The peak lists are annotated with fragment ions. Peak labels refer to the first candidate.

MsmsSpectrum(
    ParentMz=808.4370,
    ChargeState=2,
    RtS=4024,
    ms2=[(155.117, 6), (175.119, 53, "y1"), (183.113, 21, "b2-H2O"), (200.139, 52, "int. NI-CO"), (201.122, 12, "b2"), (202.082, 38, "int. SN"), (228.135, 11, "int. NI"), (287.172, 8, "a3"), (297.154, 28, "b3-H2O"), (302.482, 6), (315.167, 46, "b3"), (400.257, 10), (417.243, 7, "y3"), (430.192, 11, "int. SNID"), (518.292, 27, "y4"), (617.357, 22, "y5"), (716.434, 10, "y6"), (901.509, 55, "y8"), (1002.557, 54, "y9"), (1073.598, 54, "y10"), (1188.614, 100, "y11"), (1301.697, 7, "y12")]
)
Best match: ISNIDATGQVVTLER
Confidence in the match: 99%
PTMs: none
Monoisotopic mass: 1614.8577 Da
Mass error: +1.1 ppm
Intensity explained: 96%
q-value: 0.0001
Order taken from the database: I1-S2, G8-Q9, L13-E14

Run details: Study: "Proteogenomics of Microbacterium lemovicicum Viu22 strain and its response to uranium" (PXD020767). The sample under study is from Microbacterium sp. LEw-1055. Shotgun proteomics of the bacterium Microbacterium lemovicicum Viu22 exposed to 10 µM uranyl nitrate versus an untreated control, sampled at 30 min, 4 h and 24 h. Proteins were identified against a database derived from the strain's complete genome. Sample conditions: strain: Viu22. The peptides come from proteins digested with trypsin. Mass spectrometer: Q Exactive HF.